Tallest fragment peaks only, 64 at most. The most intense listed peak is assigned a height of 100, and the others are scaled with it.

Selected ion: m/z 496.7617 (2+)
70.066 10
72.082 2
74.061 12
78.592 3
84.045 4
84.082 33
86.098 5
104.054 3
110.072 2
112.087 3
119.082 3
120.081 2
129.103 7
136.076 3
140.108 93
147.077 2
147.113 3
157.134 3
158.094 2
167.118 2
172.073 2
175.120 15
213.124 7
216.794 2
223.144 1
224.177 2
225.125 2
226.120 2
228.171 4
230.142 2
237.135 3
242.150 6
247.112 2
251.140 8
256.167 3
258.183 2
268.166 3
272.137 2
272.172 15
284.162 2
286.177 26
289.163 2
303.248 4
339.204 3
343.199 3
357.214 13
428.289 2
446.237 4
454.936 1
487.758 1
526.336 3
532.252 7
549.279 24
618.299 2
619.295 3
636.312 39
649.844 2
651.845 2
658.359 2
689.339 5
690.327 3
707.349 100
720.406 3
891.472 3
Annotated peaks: 175.120 -> y1; 289.163 -> y2; 549.279 -> y4; 636.312 -> y5; 707.349 -> y6; 891.472 -> y7; 446.237 -> y7^2+; 286.177 -> b2; 357.214 -> b3; 158.094 -> y1-NH3; 272.137 -> y2-NH3; 532.252 -> y4-NH3; 618.299 -> y5-H2O; 689.339 -> y6-H2O; 690.327 -> y6-NH3; 268.166 -> b2-H2O; 339.204 -> b3-H2O; 74.061 -> a1; 258.183 -> a2; 487.758 -> prec-H2O^2+; 228.171 -> int(K(+56.03)A-CO); 256.167 -> int(K(+56.03)A); 343.199 -> int(K(+56.03)AS); 70.066 -> immonium P; 112.087 -> immonium R-NH3; 136.076 -> immonium Y
First choice: TK(+56.03)ASPYNR (probable, 90%)
PTMs: propionylation on K2
Calculated monoisotopic mass: 991.5087 Da
Error: +0.2 ppm
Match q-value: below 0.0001
Organism: Homo sapiens
Measured neutral mass: 991.509 Da

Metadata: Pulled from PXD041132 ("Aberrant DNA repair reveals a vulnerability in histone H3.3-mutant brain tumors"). Biological source: Homo sapiens. Sample details: strain: U2OS; material: cells (histone gel bands from total extract). Cleavage enzyme: trypsin. MS2 spectra: HCD, acquired on Q Exactive HF.